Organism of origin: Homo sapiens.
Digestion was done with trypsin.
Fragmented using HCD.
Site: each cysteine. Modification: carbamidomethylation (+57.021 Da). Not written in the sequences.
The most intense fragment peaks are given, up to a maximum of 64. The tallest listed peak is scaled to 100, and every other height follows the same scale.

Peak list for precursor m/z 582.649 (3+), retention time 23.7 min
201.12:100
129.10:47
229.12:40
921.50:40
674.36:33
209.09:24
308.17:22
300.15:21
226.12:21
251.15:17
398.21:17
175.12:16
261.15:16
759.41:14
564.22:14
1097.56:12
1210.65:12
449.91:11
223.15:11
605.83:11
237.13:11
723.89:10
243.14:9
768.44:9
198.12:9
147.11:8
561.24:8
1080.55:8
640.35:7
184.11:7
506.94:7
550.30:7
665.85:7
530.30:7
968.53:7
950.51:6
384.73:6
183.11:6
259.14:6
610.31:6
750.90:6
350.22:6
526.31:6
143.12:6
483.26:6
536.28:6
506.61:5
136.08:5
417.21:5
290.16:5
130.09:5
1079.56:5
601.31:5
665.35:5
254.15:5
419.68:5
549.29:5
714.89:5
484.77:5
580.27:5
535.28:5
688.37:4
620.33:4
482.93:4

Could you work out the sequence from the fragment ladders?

With m/z 582.649 and charge 3+, the precursor has a neutral mass of 1744.925 Da.

y-ion ladder, read starting at the C-terminus, from H2O plus a proton (19.018):
y1 147.11: +128.09 = K
y2 261.15: +114.04 = N
y3 398.21: +137.06 = H
y4 526.31: +128.10 = K
y5 640.35: +114.04 = N
y6 768.44: +128.09 = K
y8 968.53: +200.09 = a gap that fits A + E (order open)
y9 1097.56: +129.03 = E
y10 1210.65: +113.09 = L/I
MH+ - last y ion: 535.28 = an unassigned stretch

b series read N-terminus first; origin at a proton (1.007):
b2 229.12: +228.11 = a gap that fits D + L/I, or E + V, or M + P (order open)
b3 300.15: +71.03 = A
b5 536.28: +236.13 = a gap that fits H + V (order open)

So far the sequence reads <gap 228.11>A<gap 236.13>LE<gap 200.09>KNKHNK, with masses in place of the unread parts. Leu and Ile weigh the same, so both are written L.

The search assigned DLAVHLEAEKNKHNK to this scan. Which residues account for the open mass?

Gap 228.11 -> DL (228.111)
Gap 236.13 -> VH (236.127)
Gap 200.09 -> AE (200.080)
Calculated mass 1744.922 Da; observed 1744.925 Da.

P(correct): 99%
What each peak is: 129.10 y1-H2O, 130.09 y1-NH3, 147.11 y1, 201.12 a2, 223.15 int HL-CO, 229.12 b2, 237.13 int VH, 243.14 y2-H2O, 251.15 int HL, 261.15 y2, 300.15 b3, 308.17 int AVH, 350.22 int VHL, 384.73 y6++, 398.21 y3, 482.93 y12+++, 483.26 y12+++ isotope, 484.77 y8++, 506.61 y13+++, 506.94 y13+++ isotope, 526.31 y4, 536.28 b5, 549.29 y9++, 605.83 y10++, 640.35 y5, 665.35 y11-H2O++, 665.85 y11-H2O++ isotope, 674.36 y11++, 714.89 y12-H2O++, 723.89 y12++, 750.90 y13-NH3++, 759.41 y13++, 768.44 y6, 950.51 y8-H2O, 968.53 y8, 1079.56 y9-H2O, 1080.55 y9-NH3, 1097.56 y9, 1210.65 y10